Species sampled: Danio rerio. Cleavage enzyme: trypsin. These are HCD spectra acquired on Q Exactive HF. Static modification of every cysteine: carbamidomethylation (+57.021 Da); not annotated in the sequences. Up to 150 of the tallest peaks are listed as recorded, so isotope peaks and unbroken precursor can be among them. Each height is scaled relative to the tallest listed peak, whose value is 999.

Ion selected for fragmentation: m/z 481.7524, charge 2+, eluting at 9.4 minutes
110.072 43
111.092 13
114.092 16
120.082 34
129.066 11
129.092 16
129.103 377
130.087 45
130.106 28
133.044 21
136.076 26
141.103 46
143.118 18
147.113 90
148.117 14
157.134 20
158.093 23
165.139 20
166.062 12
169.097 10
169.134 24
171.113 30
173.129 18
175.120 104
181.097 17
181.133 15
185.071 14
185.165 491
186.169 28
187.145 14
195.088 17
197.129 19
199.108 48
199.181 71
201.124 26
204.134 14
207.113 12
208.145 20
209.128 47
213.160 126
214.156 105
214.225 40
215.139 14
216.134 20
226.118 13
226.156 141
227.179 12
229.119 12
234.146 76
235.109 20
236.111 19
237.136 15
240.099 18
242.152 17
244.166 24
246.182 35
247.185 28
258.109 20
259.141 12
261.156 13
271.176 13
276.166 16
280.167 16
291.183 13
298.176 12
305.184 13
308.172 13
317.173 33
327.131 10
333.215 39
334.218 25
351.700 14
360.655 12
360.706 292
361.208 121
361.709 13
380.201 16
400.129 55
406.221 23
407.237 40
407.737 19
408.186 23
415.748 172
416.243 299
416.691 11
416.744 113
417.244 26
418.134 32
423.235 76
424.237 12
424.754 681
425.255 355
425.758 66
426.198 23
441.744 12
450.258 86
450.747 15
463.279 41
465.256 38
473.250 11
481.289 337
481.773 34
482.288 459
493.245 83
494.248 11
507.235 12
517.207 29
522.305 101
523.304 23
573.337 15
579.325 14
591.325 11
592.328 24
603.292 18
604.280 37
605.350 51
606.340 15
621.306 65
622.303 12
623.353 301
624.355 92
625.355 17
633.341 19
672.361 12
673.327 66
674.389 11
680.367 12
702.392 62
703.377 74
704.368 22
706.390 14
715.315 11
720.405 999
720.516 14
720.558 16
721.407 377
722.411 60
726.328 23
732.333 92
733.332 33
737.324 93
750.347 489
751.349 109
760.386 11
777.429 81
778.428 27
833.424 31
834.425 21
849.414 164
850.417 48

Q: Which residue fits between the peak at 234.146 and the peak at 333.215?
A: The two peaks differ by 99.069; this matches valine (V), residue mass 99.068.

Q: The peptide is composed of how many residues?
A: It contains 8 residues.

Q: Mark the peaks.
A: 147.113 [y1 +K], 234.146 [y2 +S], 333.215 [y3 +V], 493.245 [y4 +C], 621.306 [y5 +Q], 750.347 [y6 +E], 849.414 [y7 +V], 213.160 [b2 +LV], 129.103 [y1-H2O], 130.087 [y1-NH3], 216.134 [y2-H2O], 603.292 [y5-H2O], 604.280 [y5-NH3], 732.333 [y6-H2O], 185.165 [a2], 517.207 [int. VEQC], 133.044 [imm(C(cam))], 130.106 [y1-H2O M+1], 148.117 [y1 M+1], 186.169 [a2 M+1], 494.248 [y4 M+1], 733.332 [y6-H2O M+1], 751.349 [y6 M+1], 850.417 [y7 M+1]

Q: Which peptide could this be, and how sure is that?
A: LVEQCVSK
Probability: 99%

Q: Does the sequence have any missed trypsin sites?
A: No.